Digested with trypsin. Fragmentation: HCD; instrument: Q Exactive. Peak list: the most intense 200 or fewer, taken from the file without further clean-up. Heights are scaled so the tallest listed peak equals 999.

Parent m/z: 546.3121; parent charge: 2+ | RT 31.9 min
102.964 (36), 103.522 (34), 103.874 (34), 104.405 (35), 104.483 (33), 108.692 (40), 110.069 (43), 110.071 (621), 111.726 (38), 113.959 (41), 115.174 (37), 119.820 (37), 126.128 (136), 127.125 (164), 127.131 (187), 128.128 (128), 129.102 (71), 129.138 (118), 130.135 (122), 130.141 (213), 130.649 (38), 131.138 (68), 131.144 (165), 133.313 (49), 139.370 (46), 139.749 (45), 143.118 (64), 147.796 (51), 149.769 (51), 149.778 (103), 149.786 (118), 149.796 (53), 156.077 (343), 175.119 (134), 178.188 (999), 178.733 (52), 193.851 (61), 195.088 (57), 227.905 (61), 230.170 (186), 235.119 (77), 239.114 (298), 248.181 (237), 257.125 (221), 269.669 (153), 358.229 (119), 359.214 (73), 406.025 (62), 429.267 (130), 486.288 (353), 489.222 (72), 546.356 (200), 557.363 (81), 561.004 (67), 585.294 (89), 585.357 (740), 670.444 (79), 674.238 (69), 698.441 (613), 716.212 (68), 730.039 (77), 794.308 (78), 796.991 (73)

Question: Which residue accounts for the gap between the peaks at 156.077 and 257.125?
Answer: Peak-to-peak difference 101.048; matches threonine (T), residue mass 101.048.

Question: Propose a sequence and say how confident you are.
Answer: [TMT6plex]-GAGAVIHTH 98%

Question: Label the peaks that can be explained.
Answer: 110.071 imm(H), 126.128 tag reporter, 127.125 tag reporter, 127.131 tag reporter, 128.128 tag reporter, 129.138 tag reporter, 130.135 tag reporter, 130.141 tag reporter, 131.138 tag reporter, 131.144 tag reporter, 156.077 y1, 230.170 tag ion, 239.114 y2-H2O, 257.125 y2, 358.229 b2, 486.288 b4, 557.363 a5, 585.357 b5, 670.444 a6, 698.441 b6

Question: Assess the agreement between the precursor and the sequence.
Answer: The computed m/z is 546.3116; the error is therefore +0.9 ppm.

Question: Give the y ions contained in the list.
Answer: y1 and y2.